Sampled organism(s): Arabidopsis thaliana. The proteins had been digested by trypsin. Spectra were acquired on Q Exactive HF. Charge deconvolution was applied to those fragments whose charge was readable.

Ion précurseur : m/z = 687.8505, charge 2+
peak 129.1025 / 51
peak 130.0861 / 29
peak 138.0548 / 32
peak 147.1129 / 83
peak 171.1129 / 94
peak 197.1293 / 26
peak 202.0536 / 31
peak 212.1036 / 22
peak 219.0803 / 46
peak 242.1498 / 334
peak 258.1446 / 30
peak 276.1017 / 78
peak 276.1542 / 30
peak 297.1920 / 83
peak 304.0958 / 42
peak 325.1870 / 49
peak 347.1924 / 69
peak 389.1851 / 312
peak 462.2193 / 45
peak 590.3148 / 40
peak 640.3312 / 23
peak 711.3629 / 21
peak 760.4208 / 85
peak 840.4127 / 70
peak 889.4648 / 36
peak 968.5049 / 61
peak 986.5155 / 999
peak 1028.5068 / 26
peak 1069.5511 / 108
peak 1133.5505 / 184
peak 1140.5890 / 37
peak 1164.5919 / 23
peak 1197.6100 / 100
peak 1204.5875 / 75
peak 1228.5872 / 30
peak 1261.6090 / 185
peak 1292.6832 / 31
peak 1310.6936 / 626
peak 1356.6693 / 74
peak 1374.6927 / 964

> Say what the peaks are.
y(1) 147.1129
y(2) 276.1542
y(3) 347.1924
y(4) 462.2193
y(5) 590.3148
y(7) 760.4208
y(8) 889.4648
y(9) 986.5155
y(10) 1133.5505
y(11) 1204.5875
y(12) 1261.6090
b(2) 171.1129
b(3) 242.1498
b(4) 389.1851
b(10) 1028.5068
b(12) 1228.5872
y(1)-18 129.1025
y(1)-17 130.0861
y(2)-18 258.1446
y(9)-18 968.5049
y(10)-64 1069.5511
y(11)-64 1140.5890
y(12)-64 1197.6100
b(4)-64 325.1870
b(12)-64 1164.5919
precursor 1374.6927
int(AM(ox)) 219.0803
int(GAM(ox)) 276.1017
int(PEGLKD) 640.3312

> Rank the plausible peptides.
LGAM(ox)PEGLKDAEK - 99%

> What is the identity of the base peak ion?
What appears at m/z 986.5155 is y(9), namely the last 9 residues (PEGLKDAEK), charge 1+.